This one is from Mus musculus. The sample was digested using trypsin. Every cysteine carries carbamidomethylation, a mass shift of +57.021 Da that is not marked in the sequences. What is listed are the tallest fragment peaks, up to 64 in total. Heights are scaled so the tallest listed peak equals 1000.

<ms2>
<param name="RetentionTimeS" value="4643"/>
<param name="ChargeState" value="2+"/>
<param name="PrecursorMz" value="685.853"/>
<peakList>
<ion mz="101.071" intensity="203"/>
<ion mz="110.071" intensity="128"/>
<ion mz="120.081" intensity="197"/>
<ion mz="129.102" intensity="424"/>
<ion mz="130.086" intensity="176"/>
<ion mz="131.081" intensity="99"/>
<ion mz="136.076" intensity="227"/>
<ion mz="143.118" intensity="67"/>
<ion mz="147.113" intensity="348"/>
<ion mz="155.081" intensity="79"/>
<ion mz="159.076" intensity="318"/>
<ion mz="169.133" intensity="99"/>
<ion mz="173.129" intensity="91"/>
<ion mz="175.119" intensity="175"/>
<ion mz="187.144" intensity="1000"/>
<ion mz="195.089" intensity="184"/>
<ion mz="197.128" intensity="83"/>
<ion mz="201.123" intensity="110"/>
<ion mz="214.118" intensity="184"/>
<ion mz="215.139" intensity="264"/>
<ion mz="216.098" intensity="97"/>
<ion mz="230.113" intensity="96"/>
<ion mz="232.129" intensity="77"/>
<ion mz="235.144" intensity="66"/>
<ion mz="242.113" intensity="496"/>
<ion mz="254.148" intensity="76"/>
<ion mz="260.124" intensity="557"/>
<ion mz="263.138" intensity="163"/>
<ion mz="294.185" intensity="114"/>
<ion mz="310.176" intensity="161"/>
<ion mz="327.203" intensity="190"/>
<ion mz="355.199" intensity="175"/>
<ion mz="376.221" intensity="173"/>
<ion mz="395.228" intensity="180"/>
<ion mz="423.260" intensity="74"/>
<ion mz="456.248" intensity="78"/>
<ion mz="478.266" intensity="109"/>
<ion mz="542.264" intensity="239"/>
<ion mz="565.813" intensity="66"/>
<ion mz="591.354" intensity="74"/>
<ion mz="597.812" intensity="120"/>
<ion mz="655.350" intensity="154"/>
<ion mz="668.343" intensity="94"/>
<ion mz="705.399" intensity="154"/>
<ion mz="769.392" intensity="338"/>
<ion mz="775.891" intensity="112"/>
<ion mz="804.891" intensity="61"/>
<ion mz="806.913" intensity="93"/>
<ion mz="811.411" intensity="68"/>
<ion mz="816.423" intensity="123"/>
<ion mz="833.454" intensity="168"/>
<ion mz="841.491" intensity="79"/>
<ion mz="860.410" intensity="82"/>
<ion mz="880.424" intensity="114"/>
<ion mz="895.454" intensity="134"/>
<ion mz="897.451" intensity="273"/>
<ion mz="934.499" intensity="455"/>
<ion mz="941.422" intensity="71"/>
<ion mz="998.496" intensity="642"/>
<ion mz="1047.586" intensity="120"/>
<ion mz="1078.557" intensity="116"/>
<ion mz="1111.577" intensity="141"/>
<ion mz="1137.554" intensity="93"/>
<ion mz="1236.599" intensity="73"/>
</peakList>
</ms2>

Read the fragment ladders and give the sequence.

For precursor m/z 685.853 and charge 2+: neutral mass 1369.691 Da.

We read the y series from the C-terminus, starting from water plus a proton (19.018):
y1 147.113: +128.095 = K
y2 294.185: +147.072 = F
y3 395.228: +101.043 = T
y4 542.264: +147.036 = M(+15.99)
y5 655.350: +113.086 = L/I
y6 769.392: +114.042 = N
y7 897.451: +128.059 = Q
y8 998.496: +101.045 = T
y9 1111.577: +113.081 = L/I
Subtract the last y ion from the whole peptide (MH+): 259.12 = possibly K + M

b series (read from the N-terminus; start 1.007, a proton):
b2 159.076: +158.069 = possibly A + S, or G + T
b3 260.124: +101.048 = T

What the steps support is <158.069>TLTQNLM(+15.99)TFK; they leave the rest open. L stands for leucine or isoleucine, which have the same mass.

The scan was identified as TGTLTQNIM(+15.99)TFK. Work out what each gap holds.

Gap 158.069 -> TG (158.069)
Peptide mass: 1369.691 Da (calculated).

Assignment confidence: firm, 99%
Annotation: imm(Q) (101.071), imm(F) (120.081), y1-18 (129.102), y1-17 (130.086), a2 (131.081), y1 (147.113), b2 (159.076), internal TL-28 (187.144), internal TL-18 (197.128), internal TL (215.139), internal TQ (230.113), a3 (232.129), b3-18 (242.113), b3 (260.124), y2 (294.185), b4-18 (355.199), y3 (395.228), b5-18 (456.248), y4-64 (478.266), y4 (542.264), y5-64 (591.354), y10-18^2 (597.812), y5 (655.350), y6 (769.392), y7-64 (833.454), y7-17 (880.424), y7 (897.451), y8-64 (934.499), y8 (998.496), y9-64 (1047.586), y9 (1111.577)